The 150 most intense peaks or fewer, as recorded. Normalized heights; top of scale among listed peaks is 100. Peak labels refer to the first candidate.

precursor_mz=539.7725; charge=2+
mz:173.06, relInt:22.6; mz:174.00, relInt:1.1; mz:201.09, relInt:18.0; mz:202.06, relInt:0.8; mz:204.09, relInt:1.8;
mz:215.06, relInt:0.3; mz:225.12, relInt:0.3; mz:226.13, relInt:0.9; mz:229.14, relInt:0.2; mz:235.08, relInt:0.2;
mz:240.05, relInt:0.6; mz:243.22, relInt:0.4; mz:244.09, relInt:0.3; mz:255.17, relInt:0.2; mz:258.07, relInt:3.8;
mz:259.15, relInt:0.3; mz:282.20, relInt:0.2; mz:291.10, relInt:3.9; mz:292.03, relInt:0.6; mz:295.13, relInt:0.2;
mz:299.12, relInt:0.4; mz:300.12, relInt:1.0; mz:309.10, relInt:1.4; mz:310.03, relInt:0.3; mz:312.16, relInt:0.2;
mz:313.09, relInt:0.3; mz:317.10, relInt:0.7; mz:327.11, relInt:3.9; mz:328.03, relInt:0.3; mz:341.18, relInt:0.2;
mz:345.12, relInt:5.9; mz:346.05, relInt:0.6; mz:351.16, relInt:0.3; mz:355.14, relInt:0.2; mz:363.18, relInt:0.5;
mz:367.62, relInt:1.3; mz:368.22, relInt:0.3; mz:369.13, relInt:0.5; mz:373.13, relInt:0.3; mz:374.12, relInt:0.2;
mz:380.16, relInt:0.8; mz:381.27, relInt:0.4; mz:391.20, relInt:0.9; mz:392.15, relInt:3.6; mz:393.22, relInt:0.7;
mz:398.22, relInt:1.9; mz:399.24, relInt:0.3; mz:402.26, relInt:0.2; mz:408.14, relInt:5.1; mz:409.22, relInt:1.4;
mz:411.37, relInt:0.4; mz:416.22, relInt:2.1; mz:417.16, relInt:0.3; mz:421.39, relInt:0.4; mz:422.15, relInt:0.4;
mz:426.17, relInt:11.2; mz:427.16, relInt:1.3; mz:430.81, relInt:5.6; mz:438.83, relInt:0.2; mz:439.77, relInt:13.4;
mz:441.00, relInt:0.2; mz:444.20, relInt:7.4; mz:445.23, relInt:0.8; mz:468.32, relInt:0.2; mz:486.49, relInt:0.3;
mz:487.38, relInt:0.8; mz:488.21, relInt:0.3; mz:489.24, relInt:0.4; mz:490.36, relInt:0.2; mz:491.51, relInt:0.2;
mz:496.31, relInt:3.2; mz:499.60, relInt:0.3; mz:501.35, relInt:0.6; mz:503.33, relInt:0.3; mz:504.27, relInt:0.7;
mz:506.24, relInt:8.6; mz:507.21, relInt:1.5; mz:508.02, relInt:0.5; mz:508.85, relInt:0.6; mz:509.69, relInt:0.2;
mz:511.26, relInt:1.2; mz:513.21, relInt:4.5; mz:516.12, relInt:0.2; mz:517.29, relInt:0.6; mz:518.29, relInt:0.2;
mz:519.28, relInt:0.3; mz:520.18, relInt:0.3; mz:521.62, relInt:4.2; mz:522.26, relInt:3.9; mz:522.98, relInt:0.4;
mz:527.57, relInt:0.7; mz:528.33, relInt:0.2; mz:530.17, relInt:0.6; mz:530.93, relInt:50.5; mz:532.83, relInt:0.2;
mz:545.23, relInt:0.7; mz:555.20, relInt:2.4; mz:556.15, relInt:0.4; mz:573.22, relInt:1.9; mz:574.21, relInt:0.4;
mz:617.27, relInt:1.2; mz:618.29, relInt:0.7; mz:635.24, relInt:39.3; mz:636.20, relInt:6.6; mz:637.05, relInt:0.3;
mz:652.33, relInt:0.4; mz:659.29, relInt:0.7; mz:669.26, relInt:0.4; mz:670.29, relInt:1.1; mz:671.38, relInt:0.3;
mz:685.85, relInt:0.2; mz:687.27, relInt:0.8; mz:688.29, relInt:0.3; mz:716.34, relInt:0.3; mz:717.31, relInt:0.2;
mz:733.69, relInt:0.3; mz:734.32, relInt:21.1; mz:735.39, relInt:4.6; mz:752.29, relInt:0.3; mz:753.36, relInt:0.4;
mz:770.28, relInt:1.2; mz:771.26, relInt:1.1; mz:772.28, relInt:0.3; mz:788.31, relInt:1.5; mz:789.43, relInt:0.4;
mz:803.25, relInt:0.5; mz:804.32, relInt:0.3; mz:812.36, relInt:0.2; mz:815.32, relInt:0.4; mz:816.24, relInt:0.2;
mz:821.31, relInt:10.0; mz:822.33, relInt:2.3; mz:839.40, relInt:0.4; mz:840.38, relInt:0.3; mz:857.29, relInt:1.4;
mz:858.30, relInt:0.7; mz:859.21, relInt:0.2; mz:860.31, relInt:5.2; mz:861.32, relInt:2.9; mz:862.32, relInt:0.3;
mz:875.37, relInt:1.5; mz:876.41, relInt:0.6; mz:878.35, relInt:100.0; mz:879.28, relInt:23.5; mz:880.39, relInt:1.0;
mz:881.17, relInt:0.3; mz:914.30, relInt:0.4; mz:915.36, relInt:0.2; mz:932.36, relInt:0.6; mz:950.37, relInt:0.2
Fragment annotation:
- 173.06: a2+
- 201.09: b2+
- 258.07: b3+
- 291.10: y3+
- 327.11: b4-H2O+
- 345.12: b4+
- 392.15: y4+
- 393.22: y4+ isotope
- 416.22: a5+
- 426.17: b5-H2O+
- 427.16: b5-H2O+ isotope
- 439.77: y9++
- 444.20: b5+
- 445.23: b5+ isotope
- 496.31: y10++
- 506.24: y5+
- 507.21: y5+ isotope
- 530.93: prec-H2O++
- 555.20: b6-H2O+
- 556.15: b6-H2O+ isotope
- 635.24: y6+
- 636.20: y6+ isotope
- 734.32: y7+
- 735.39: y7+ isotope
- 821.31: y8+
- 822.33: y8+ isotope
- 860.31: y9-H2O+
- 878.35: y9+
- 879.28: y9+ isotope
First choice: SLGSVENTSGK
Confidence in the match: near certain, 99%
Calculated monoisotopic mass: 1077.5302 Da
Mass error: +0.2 ppm
Explained intensity: 81%
Bond coverage: 8 of 10
Measured neutral mass: 1077.530 Da
Order taken from the database: S9-K11

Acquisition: Recorded for this sample: run type: standard; material: synthetic tryptic peptide pool. The measurements used Orbitrap Fusion ETD as the mass spectrometer and CID for fragmentation. Fragments were measured at unit resolution, so match them within 0.5 m/z. Origin: chemical peptide synthesis.